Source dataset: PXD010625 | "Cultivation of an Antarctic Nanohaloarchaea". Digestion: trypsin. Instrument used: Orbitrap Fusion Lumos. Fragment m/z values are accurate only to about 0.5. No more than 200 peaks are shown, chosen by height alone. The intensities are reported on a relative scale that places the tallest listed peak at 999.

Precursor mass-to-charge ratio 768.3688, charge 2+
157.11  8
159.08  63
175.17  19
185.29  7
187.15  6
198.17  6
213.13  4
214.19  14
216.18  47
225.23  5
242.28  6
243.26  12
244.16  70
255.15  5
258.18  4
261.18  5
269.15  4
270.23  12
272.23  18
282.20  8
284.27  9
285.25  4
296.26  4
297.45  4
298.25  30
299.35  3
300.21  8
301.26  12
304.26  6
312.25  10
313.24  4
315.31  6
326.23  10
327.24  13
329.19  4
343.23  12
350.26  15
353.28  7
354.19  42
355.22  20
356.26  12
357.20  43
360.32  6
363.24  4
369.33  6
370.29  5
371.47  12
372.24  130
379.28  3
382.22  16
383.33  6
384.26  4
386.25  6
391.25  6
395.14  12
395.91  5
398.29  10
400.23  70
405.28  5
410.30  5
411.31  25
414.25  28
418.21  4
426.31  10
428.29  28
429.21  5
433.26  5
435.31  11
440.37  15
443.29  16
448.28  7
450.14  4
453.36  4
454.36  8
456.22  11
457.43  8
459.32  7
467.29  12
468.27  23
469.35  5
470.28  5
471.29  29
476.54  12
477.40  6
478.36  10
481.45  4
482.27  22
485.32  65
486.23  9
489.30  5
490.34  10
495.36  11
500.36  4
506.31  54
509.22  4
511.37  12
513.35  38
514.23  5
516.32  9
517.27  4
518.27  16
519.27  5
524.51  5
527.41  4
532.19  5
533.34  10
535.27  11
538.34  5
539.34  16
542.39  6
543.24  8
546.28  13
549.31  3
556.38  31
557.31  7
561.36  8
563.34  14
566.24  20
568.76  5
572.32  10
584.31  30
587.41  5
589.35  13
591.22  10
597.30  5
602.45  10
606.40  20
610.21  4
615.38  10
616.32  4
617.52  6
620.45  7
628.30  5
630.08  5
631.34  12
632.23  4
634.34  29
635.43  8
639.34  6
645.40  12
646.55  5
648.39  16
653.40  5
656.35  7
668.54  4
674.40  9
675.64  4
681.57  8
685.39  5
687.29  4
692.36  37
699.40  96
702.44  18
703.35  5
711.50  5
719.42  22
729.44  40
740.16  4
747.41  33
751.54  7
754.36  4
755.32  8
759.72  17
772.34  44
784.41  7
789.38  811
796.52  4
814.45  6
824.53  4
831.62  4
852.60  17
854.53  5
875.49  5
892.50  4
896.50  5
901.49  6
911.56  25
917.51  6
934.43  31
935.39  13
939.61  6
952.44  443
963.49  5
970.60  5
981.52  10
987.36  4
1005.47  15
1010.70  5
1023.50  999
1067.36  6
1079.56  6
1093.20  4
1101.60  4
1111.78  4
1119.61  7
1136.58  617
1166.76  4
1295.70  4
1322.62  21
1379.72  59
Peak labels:
- 159.08: imm(W)
- 372.24: a4
- 400.23: b4
- 485.32: a5
- 506.31: y4
- 513.35: b5
- 514.23: b5 13C
- 556.38: a6
- 584.31: b6
- 692.36: y6
- 719.42: a7
- 729.44: b7-18
- 747.41: b7
- 772.34: y7-17
- 789.38: y7
- 934.43: y8-18
- 935.39: y8-18 13C
- 952.44: y8
- 1023.50: y9
- 1136.58: y10
- 1322.62: y11
- 1379.72: y12
ID: GVGWIAYPGEAMER, probability 99%
PTMs: none